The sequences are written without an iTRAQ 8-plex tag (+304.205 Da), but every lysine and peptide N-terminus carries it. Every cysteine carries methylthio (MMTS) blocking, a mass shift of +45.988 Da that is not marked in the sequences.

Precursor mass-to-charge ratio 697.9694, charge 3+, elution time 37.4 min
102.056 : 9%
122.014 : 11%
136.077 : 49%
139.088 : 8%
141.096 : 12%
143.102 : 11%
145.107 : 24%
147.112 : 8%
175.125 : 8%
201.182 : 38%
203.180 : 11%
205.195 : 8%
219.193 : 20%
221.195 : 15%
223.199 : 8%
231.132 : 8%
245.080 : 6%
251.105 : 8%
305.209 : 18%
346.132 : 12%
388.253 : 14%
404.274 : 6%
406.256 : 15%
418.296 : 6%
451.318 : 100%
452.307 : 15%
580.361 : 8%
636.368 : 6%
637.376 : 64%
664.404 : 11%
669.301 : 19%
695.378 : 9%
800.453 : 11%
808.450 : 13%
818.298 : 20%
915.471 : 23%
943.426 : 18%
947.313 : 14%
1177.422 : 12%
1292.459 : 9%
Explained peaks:
451.318: y1
580.361: y2
637.376: y3
800.453: y4
915.471: y5
406.256: b1
669.301: b3
818.298: b4
1177.422: b7
1292.459: b8
102.056: Imm-E
136.077: Imm-Y
Assignment: TCNCETEDYGEK, 99%
Molecular formula: C70[13C]14H134N20[15N]2O31S4
Theoretical neutral mass: 2090.8879 Da
Error: -0.7 ppm
Matched intensity: 50%
Source protein: Heterogeneous nuclear ribonucleoprotein U (HNRNPU, Q00839)
Precursor neutral mass: 2090.886 Da
Order taken from the database: C2-N3, E5-E7

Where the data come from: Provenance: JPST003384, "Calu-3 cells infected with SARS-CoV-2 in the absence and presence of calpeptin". The sample comes from Homo sapiens. Protease: trypsin. For these measurements the instrument was TripleTOF 5600.